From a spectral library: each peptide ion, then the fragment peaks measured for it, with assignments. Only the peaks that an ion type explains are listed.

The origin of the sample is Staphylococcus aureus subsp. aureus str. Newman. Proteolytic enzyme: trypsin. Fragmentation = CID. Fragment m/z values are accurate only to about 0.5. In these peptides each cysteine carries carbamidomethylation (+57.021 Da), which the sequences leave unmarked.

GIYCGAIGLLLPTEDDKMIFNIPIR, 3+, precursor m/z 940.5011
- 845.1 (20) [y14^2+ or b16^2+];
- 901.5 (22) [y15^2+];
- 905.6 (7) [b9];
- 958.1 (10) [y16^2+];
- 1005.7 (7) [y17-H2O^2+];
- 1014.7 (9) [y17^2+];
- 1043.3 (100) [y18^2+];
- 1090.8 (8) [y19-H2O^2+];
- 1099.9 (37) [y19^2+];
- 1104.5 (66) [b20^2+];
- 1131.5 (8) [b11 or y9];
- 1135.3 (10) [y20^2+];
- 1161.6 (12) [b21^2+];
- 1163.7 (33) [y21^2+];
- 1246.7 (10) [y10]
Est. probability: 99%